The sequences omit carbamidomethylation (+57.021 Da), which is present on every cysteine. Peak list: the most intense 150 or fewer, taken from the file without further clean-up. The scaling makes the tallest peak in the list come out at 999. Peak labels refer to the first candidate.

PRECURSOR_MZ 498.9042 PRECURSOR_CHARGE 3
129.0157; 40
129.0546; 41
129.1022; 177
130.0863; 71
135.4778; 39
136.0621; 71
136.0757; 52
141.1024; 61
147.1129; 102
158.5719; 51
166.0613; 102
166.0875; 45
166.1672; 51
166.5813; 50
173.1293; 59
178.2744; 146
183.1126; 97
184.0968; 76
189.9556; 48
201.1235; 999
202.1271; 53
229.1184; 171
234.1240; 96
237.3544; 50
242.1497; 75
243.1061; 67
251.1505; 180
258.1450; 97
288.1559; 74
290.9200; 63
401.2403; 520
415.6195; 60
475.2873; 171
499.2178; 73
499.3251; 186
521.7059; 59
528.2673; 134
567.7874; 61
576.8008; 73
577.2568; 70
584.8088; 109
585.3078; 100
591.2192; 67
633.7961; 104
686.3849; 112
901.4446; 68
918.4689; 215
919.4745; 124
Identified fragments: y1 = 147.1129 | y4 = 475.2873 | y6 = 686.3849 | y9++ = 577.2568 | y10++ = 633.7961 | b2 = 229.1184 | y1-H2O = 129.1022 | y1-NH3 = 130.0863 | y2-NH3 = 258.1450 | y8-H3PO4 = 918.4689 | y9-H3PO4++ = 528.2673 | y10-H3PO4++ = 584.8088 | a2 = 201.1235 | int(LQ) = 242.1497 | int(IH) = 251.1505 | imm Y = 136.0757 | a2 isotope = 202.1271 | y10-H3PO4++ isotope = 585.3078 | y8-H3PO4 isotope = 919.4745
Assignment: DLIHYS(+79.97)PNSLQK (confidence 0.99)
Error: -0.5 ppm
Explained intensity: 56%
Bonds covered: 5 of 11
Neutral mass: 1493.691 Da

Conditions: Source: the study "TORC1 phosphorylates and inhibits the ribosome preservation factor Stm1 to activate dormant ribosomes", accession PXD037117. The study covers Saccharomyces cerevisiae and Homo sapiens. Sample conditions: extract: phosphopeptides (Fe(III)-IMAC enrichment). The instrument used was Orbitrap Fusion Lumos.